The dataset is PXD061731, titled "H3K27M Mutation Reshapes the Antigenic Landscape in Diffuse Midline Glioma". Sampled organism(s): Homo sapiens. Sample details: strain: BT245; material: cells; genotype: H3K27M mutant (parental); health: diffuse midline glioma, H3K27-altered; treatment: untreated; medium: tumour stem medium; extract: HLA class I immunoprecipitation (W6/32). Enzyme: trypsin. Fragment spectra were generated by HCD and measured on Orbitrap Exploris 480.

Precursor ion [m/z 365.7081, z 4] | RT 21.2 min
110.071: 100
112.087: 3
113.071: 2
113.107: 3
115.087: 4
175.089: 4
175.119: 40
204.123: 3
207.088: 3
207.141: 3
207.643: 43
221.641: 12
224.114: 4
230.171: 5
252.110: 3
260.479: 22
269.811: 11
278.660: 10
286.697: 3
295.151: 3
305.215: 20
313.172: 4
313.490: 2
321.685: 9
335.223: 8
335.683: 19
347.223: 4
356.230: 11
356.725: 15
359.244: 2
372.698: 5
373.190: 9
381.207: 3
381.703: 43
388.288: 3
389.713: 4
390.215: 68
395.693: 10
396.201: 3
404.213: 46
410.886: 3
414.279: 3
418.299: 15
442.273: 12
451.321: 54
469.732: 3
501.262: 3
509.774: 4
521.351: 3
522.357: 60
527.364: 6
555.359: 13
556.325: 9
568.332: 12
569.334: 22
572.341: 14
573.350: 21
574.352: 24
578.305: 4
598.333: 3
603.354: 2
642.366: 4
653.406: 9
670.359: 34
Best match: [TMTpro]-HNNHMAK[TMTpro] (high)
Elemental formula: C50[13C]14H104N16[15N]4O16S
Theoretical neutral mass: 1458.8011 Da
Precursor error: +1.5 ppm
Explained intensity: 45%
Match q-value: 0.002
Precursor neutral mass: 1458.803 Da
Order taken from the database: none
Interpreted peaks:
110.071: 100 (imm H)
112.087: 3 (unassigned)
113.071: 2 (unassigned)
113.107: 3 (unassigned)
115.087: 4 (unassigned)
175.089: 4 (unassigned)
175.119: 40 (unassigned)
204.123: 3 (unassigned)
207.088: 3 (unassigned)
207.141: 3 (unassigned)
207.643: 43 (unassigned)
221.641: 12 (b1++)
224.114: 4 (NH-CO internal)
230.171: 5 (unassigned)
252.110: 3 (NH internal)
260.479: 22 (unassigned)
269.811: 11 (b4+++)
278.660: 10 (b2++)
286.697: 3 (unassigned)
295.151: 3 (unassigned)
305.215: 20 (intact tag)
313.172: 4 (unassigned)
313.490: 2 (b5+++)
321.685: 9 (unassigned)
335.223: 8 (unassigned)
335.683: 19 (b3++)
347.223: 4 (unassigned)
356.230: 11 (unassigned)
356.725: 15 (unassigned)
359.244: 2 (unassigned)
372.698: 5 (unassigned)
373.190: 9 (unassigned)
381.207: 3 (unassigned)
381.703: 43 (unassigned)
388.288: 3 (unassigned)
389.713: 4 (unassigned)
390.215: 68 (unassigned)
395.693: 10 (unassigned)
396.201: 3 (unassigned)
404.213: 46 (b4++)
410.886: 3 (unassigned)
414.279: 3 (a1)
418.299: 15 (unassigned)
442.273: 12 (b1)
451.321: 54 (y1)
469.732: 3 (b5++)
501.262: 3 (y6-NH3++)
509.774: 4 (y6++)
521.351: 3 (unassigned)
522.357: 60 (y2)
527.364: 6 (unassigned)
555.359: 13 (unassigned)
556.325: 9 (unassigned)
568.332: 12 (unassigned)
569.334: 22 (unassigned)
572.341: 14 (unassigned)
573.350: 21 (unassigned)
574.352: 24 (unassigned)
578.305: 4 (unassigned)
598.333: 3 (unassigned)
603.354: 2 (unassigned)
642.366: 4 (a3)
653.406: 9 (unassigned)
670.359: 34 (b3)